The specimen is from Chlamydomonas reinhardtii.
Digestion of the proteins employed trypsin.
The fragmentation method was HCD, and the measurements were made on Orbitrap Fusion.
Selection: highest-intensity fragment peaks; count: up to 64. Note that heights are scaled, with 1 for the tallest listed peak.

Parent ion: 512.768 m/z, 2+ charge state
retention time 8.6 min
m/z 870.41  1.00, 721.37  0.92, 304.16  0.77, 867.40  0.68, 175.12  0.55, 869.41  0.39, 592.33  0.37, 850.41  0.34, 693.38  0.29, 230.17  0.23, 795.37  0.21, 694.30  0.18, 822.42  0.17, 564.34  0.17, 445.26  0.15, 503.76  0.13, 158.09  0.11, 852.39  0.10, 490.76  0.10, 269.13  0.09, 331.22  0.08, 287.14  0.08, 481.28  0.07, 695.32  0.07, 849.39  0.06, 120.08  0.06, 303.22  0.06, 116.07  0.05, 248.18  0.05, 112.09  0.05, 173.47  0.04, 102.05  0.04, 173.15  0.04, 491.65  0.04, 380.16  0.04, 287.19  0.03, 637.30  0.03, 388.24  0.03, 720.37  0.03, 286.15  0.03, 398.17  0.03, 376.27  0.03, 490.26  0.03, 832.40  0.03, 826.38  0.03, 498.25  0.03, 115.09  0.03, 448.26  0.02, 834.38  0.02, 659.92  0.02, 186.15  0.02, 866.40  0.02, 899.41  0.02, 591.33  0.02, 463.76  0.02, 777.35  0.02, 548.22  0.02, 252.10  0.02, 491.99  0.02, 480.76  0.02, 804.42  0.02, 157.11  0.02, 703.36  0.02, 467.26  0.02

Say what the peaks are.
175.12 is y1 +R; 304.16 is y2 +E; 637.30 is y5 +GFE; 331.22 is b1 +(tmt)-T; 388.24 is b2 +G; 445.26 is b3 +G; 592.33 is b4 +F; 721.37 is b5 +E; 850.41 is b6 +E; 157.11 is y1-H2O; 158.09 is y1-NH3; 286.15 is y2-H2O; 287.14 is y2-NH3; 703.36 is b5-H2O; 832.40 is b6-H2O; 303.22 is a1; 564.34 is a4; 693.38 is a5; 822.42 is a6; 503.76 is prec-H2O 2+; 102.05 is imm. E; 112.09 is imm. R-NH3; 120.08 is imm. F; 230.17 is tag ion

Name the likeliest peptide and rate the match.
(tmt)-TGGFEER
P(correct): 98%

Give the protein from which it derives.
Parkin-co-regulated gene product (PACRG, B1B601), residues 94 to 100.

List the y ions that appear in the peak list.
y1, y2 and y5.